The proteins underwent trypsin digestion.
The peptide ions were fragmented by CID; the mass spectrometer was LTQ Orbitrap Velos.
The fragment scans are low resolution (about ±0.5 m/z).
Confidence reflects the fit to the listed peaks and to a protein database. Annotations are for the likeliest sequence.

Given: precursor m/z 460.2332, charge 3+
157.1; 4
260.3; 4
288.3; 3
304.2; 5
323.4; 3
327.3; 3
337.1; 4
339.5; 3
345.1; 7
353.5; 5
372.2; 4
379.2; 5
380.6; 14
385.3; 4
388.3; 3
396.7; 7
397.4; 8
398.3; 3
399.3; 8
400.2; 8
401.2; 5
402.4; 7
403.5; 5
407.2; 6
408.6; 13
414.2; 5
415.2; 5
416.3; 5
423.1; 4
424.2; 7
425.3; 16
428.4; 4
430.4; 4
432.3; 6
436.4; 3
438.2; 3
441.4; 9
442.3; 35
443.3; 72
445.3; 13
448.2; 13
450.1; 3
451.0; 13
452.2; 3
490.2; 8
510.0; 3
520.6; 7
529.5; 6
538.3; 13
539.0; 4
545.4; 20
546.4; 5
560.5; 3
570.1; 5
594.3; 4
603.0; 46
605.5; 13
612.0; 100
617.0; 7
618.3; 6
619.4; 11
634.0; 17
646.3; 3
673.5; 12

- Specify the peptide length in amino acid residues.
  It contains 13 residues.

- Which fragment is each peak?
  260.3,y_2
430.4,y_4
545.4,y_5
673.5,y_6
445.3,y_8++
538.3,y_10++
612.0,y_11++
157.1,b_2
304.2,b_3
490.2,b_5
619.4,b_6
603.0,y_11-H2O++
546.4,y_5 isotope

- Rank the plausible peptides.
  GVFGEESQDGLIK
Certainty: near certain

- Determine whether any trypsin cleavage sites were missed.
  No, none.

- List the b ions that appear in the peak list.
  b2, b3, b5 and b6.

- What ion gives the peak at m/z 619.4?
  m/z 619.4 represents b_6, namely the first 6 residues (GVFGEE), charge 1+.